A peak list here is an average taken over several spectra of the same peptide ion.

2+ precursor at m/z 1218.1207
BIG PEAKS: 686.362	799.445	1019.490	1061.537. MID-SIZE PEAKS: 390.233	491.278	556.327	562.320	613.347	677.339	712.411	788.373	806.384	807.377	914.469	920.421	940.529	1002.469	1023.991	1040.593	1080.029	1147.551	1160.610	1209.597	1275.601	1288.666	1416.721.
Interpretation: IYITADENVQGAVFDLPEEIAK (fair); or IYLTADENVQGAVFDLPEEIAK (speculative)
I/L variants: identical fragment masses.
Ion assignments (first sequence): b3 at 390.233; b4 at 491.278; b5 at 562.320; b6 at 677.339; y6 at 686.362; b7-18 at 788.373; y7 at 799.445; b7 at 806.384; b7+i at 807.377; y8 at 914.469; b8 at 920.421; b9-17 at 1002.469; b9 at 1019.490; y9 at 1061.537; y20^2 at 1080.029; b10 at 1147.551; y10 at 1160.610; parent-17^2 at 1209.597; b12 at 1275.601; y12 at 1288.666; y13 at 1416.721

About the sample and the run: Sample: Zea mays. Fragmentation = CID.